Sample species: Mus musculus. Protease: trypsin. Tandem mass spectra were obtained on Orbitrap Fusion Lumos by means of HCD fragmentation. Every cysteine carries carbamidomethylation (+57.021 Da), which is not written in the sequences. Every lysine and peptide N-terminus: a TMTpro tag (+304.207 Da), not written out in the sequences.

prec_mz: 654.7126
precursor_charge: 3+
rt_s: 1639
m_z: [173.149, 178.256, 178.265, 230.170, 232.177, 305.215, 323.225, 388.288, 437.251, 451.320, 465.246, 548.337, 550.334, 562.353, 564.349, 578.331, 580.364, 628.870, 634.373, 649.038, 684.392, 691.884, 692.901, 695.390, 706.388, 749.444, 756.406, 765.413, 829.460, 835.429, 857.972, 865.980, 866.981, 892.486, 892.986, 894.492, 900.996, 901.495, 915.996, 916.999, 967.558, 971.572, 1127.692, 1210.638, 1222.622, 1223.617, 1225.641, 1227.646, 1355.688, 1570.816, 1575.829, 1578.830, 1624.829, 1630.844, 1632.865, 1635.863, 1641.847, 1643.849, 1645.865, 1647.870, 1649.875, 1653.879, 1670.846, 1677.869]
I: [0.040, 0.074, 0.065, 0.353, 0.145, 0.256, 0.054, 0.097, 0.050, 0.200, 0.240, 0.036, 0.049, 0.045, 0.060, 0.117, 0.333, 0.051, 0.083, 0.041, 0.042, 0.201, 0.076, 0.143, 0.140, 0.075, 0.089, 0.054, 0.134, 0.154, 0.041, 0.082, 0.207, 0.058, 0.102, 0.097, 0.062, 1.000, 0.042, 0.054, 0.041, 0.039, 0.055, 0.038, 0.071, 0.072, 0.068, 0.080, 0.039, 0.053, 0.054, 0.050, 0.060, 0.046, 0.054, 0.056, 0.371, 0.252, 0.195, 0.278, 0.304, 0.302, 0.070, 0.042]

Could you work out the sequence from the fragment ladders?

A neutral mass of 1961.116 Da follows from the precursor at m/z 654.7126 with charge 3+.

y ions in order from the C-terminus, measured from water plus a proton (19.018):
y1 451.320: +432.302 = K(+304.21)
y2 580.364: +129.044 = E
y3 695.390: +115.026 = D
y4 1127.692: +432.302 = K(+304.21)
Taking the last y ion from MH+ leaves 834.43 = an unresolved gap

b series, read from the N-terminus, beginning at a proton (1.007):
b1 465.246: +464.239 = C(+57.02) with the terminal +304.21
b2 578.331: +113.085 = L/I
b3 706.388: +128.057 = Q
b4 835.429: +129.041 = E

The matching peptide is CIQEKDEK; 1961.107 Da is its calculated mass. These steps cannot tell L from I.

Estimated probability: 99%
Annotation:
mz,ion
305.215,cleaved tag
437.251,a1
451.320,y1
465.246,b1
550.334,a2
562.353,y2-H2O
564.349,y4++
578.331,b2
580.364,y2
628.870,y5++
634.373,b5++
649.038,precursor-NH3+++
684.392,y6-NH3++
691.884,b6++
692.901,y6++
695.390,y3
706.388,b3
749.444,y7++
756.406,b7++
835.429,b4
1127.692,y4